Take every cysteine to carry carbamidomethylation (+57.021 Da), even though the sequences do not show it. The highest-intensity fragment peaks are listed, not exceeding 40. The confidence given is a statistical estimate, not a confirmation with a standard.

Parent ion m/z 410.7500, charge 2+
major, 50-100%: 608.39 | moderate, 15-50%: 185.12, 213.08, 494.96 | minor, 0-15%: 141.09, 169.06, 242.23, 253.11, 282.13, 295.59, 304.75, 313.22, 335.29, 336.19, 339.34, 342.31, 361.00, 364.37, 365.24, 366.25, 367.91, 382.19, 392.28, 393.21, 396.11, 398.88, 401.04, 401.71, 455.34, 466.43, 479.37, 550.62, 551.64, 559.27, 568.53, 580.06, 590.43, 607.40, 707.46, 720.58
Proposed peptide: LVELLPH (confidence 99%)
PTMs: none; Elemental formula: C39H65N9O10; Residues whose order the peaks leave open: P6-H7
Explained peaks: 185.12 (a2), 213.08 (b2), 253.11 (y2), 342.31 (b3), 366.25 (y3), 455.34 (b4), 479.37 (y4), 568.53 (b5), 590.43 (y5-H2O), 608.39 (y5), 707.46 (y6)

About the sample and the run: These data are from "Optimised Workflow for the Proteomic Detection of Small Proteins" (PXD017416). The analysed material came from Bacillus subtilis subsp. subtilis str. 168. Sample conditions: strain: 168 trp+; material: cells; extract: trypsin digest; method: LTQ Orbitrap Elite, CID. The peptides result from digestion with trypsin. The technique used to fragment the peptides was CID. Low-resolution MS/MS; allow 0.5 m/z on fragment masses.